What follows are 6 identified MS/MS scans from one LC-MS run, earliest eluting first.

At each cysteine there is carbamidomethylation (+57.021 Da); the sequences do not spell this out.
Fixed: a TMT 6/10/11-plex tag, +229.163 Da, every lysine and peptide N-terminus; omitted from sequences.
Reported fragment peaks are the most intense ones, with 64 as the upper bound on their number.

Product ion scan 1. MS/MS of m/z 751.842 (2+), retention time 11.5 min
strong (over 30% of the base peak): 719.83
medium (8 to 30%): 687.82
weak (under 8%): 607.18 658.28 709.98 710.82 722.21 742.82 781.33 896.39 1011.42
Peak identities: 781.33 (y4) | 607.18 (b3) | 722.21 (b4) | 742.82 (precursor-H2O²⁺)
Peptide matches:
1. M(+15.99)DDDEEM(+15.99)K (confidence 90%)
Chemical formula: C54[13C]8H101N11[15N]2O25S2
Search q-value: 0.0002
Measured neutral mass: 1501.669 Da
Stretches of unproven order: M1-D3, E5-K8

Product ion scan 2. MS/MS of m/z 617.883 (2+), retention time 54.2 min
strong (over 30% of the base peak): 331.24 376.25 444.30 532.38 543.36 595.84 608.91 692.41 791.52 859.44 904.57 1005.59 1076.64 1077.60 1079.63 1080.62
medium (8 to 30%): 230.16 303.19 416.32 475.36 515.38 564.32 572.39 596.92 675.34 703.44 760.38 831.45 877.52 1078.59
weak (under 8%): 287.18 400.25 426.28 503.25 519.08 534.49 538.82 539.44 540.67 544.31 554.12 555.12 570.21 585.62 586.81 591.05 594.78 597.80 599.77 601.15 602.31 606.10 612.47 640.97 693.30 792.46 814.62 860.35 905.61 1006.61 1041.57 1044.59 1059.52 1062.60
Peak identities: 376.25 (y1) | 475.36 (y2) | 532.38 (y3) | 692.41 (y4) | 791.52 (y5) | 904.57 (y6) | 331.24 (b1) | 444.30 (b2) | 543.36 (b3) | 703.44 (b4) | 760.38 (b5) | 859.44 (b6) | 675.34 (y4-NH3) | 426.28 (b2-H2O) | 303.19 (a1) | 416.32 (a2) | 831.45 (a6) | 515.38 (a3 or y3-NH3) | 608.91 (precursor-H2O²⁺) | 544.31 (b3 iso1) | 693.30 (y4 iso1) | 792.46 (y5 iso1) | 860.35 (b6 iso1) | 905.61 (y6 iso1)
Peptide matches:
1. TLVCGVK (confidence 99%)
Chemical formula: C49[13C]8H101N11[15N]2O14S
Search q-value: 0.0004
Measured neutral mass: 1233.751 Da
Stretches of unproven order: none

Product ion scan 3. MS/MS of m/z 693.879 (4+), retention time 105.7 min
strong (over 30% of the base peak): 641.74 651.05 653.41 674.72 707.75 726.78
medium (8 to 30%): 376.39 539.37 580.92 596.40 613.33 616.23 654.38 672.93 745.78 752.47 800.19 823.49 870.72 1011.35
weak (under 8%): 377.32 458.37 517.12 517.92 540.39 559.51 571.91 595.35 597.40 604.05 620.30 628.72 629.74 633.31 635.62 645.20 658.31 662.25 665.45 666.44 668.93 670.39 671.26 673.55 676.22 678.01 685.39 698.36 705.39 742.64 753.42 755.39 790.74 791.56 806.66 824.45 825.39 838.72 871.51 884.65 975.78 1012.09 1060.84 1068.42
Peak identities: 376.39 (y1) | 539.37 (y2) | 596.40 (y3) | 653.41 (y4) | 752.47 (y5) | 823.49 (y6) | 870.72 (b13²⁺) | 580.92 (b13³⁺) | 613.33 (b14³⁺) | 651.05 (b15³⁺) | 1011.35 (b16²⁺) | 674.72 (b16³⁺) | 707.75 (b17³⁺) | 726.78 (b18³⁺) | 745.78 (b19³⁺) | 377.32 (y1 iso1) | 540.39 (y2 iso1) | 597.40 (y3 iso1) | 654.38 (y4 iso1) | 753.42 (y5 iso1) | 824.45 (y6 iso1)
Peptide matches:
1. IVGEYLTGM(+15.99)HHQQPIAVGGYK (confidence 99%)
Chemical formula: C120[13C]8H200N30[15N]2O34S
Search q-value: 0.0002
Measured neutral mass: 2771.487 Da
Stretches of unproven order: I1-Q13

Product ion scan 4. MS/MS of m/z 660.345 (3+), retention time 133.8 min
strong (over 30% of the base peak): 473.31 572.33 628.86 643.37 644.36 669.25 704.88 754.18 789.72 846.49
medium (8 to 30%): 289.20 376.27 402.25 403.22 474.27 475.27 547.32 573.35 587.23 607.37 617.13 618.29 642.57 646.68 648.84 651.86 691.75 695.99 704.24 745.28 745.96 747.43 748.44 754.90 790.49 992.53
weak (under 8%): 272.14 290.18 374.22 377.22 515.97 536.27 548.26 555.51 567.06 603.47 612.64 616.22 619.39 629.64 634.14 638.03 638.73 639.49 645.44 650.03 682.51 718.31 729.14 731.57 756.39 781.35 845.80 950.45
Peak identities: 289.20 (y2) | 402.25 (y3) | 473.31 (y4) | 572.33 (y5) | 643.37 (y6) | 756.39 (y7) | 515.97 (y9²⁺) | 617.13 (y11²⁺) | 547.32 (b3) | 618.29 (b4) | 747.43 (b5) | 669.25 (b10²⁺) | 704.24 (b11²⁺) | 754.18 (b12²⁺) | 789.72 (b13²⁺) | 272.14 (y2-NH3) | 403.22 (y3 iso1) | 474.27 (y4 iso1) | 548.26 (b3 iso1) | 748.44 (b5 iso1)
Peptide matches:
1. FAVAESDCNLAVALNR (confidence 99%)
Chemical formula: C82[13C]4H140N23[15N]O27S
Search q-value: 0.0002
Measured neutral mass: 1978.013 Da
Stretches of unproven order: F1-V3, S6-D7, C8-N9, N15-R16

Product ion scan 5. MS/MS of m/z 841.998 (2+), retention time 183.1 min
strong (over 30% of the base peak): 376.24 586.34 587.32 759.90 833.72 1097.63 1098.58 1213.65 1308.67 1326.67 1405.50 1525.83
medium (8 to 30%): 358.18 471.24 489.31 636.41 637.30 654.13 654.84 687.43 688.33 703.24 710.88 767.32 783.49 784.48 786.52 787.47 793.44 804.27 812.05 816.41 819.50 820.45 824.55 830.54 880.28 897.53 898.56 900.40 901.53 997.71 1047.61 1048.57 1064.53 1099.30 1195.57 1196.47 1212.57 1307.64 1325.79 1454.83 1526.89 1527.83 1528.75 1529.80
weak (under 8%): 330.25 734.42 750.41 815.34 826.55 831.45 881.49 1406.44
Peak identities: 376.24 (y1) | 489.31 (y2) | 636.41 (y3) | 783.49 (y4) | 897.53 (y5) | 1097.63 (y7) | 1212.57 (y8) | 1325.79 (y9) | 358.18 (b1) | 471.24 (b2) | 586.34 (b3) | 687.43 (b4) | 786.52 (b5) | 900.40 (b6) | 1047.61 (b7) | 1307.64 (b9) | 1308.67 (y9-NH3) | 330.25 (a1) | 587.32 (b3 iso1) | 637.30 (y3 iso1)
Peptide matches:
1. QLDTVNFFLK (confidence 99%)
Chemical formula: C74[13C]8H129N15[15N]2O20
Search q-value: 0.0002
Measured neutral mass: 1681.981 Da
Stretches of unproven order: none

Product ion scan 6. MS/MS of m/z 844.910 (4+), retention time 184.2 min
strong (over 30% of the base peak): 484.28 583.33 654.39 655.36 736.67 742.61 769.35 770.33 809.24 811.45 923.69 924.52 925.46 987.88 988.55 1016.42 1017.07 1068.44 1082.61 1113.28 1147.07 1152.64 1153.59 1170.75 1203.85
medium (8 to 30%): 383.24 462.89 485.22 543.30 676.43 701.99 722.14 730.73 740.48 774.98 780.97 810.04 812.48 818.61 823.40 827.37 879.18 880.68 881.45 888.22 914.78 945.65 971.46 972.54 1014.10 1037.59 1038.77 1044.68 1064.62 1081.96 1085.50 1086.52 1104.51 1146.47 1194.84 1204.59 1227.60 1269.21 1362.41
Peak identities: 383.24 (y3) | 484.28 (y4) | 583.33 (y5) | 654.39 (y6) | 769.35 (y7) | 971.46 (y9) | 1085.50 (y10) | 543.30 (y10²⁺) | 701.99 (y13²⁺) | 945.65 (y18²⁺) | 1014.10 (y19²⁺) | 1064.62 (y20²⁺) | 1113.28 (y21²⁺) | 742.61 (y21³⁺) | 1170.75 (y22²⁺) | 780.97 (y22³⁺) | 818.61 (y23³⁺) | 740.48 (b4) | 811.45 (b5) | 924.52 (b6) | 1037.59 (b7) | 1152.64 (b8) | 809.24 (b12²⁺) | 888.22 (b14²⁺) | 923.69 (b15²⁺) | 987.88 (b16²⁺) | 1016.42 (b17²⁺) | 1081.96 (b18²⁺) | 1146.47 (b19²⁺) | 1203.85 (b20²⁺) | 1269.21 (b21²⁺) | 1362.41 (b23²⁺) | 1044.68 (b27³⁺) | 823.40 (y8-NH3) | 879.18 (b14-H2O²⁺) | 1068.44 (b28³⁺ or y10-NH3) | 485.22 (y4 iso1) | 655.36 (y6 iso1) | 770.33 (y7 iso1) | 812.48 (b5 iso1) | 925.46 (b6 iso1) | 972.54 (y9 iso1) | 1086.52 (y10 iso1) | 1153.59 (b8 iso1)
Peptide matches:
1. FLSYALIDPTHEGTAEGMENMADAVTHAR (confidence 99%)
Chemical formula: C143[13C]4H227N38[15N]O48S2
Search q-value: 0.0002
Measured neutral mass: 3375.611 Da
Stretches of unproven order: F1-Y4, G13-T14, A28-R29

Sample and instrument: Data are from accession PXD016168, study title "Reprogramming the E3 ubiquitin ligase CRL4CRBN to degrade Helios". Organism of origin: Homo sapiens. Urea lysis, reduction/alkylation, methanol/chloroform precipitation, LysC/trypsin digestion, TMT 11-plex labelling, high-pH reversed-phase fractionation into 24 pooled fractions; nanoLC 190 min gradient on Orbitrap Fusion Lumos. Sample details: run type: fraction series; strain: Jurkat; material: cells; health: T-cell acute lymphoblastic leukemia cell line; time: 4 hours; tmt channels: vehicle (DMSO) x3, ALV1 1 µM, ALV2 1 µM; fraction: 1. The enzyme used for digestion was trypsin. Instrument used: Orbitrap Fusion Lumos. Fragmentation used: CID. Fragment tolerance: 0.5 m/z.